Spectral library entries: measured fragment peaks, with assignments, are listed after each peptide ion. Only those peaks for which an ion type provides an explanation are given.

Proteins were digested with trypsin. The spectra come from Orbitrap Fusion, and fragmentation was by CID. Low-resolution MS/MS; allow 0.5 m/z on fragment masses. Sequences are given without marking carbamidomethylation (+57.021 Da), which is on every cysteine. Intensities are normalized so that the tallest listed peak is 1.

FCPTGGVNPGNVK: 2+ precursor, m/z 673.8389
    [291.09,0.084] <b2-NH3>
    [308.14,0.382] <b2>
    [506.18,0.030] <b4>
    [514.37,0.177] <y5>
    [515.37,0.031] <y5 isotope>
    [520.29,0.521] <y11²⁺>
    [600.44,0.079] <y12²⁺>
    [628.39,0.135] <y6>
    [629.46,0.033] <y6 isotope>
    [664.87,0.243] <p-H2O²⁺>
    [719.49,0.065] <b7>
    [727.49,0.042] <y7>
    [784.44,0.064] <y8>
    [833.56,0.085] <b8>
    [841.43,0.108] <y9>
    [1039.60,1.000] <y11>
    [1040.58,0.475] <y11 isotope>
Certainty: very strong